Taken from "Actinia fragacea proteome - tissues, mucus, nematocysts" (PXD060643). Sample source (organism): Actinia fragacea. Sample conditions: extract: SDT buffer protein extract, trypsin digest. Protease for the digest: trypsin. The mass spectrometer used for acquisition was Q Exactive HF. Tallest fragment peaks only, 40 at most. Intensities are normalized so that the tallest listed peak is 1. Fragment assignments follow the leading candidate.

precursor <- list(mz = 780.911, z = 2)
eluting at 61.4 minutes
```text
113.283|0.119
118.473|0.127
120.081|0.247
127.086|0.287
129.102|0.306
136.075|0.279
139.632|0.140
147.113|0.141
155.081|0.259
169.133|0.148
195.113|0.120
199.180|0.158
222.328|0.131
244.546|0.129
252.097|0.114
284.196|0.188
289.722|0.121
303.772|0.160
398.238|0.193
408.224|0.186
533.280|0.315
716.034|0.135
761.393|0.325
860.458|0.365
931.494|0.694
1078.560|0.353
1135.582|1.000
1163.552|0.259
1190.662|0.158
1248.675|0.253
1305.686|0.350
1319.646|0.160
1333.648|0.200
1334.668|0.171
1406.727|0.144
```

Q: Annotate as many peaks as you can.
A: 533.280 = y5, 761.393 = y7, 860.458 = y8, 931.494 = y9, 1078.560 = y10, 1135.582 = y11, 1248.675 = y12, 1305.686 = y13, 1406.727 = y14, 155.081 = b2, 408.224 = b5-H2O, 127.086 = a2, 120.081 = immonium F

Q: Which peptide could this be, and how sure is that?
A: GPTGLGFAVVEGPGFR, 0.99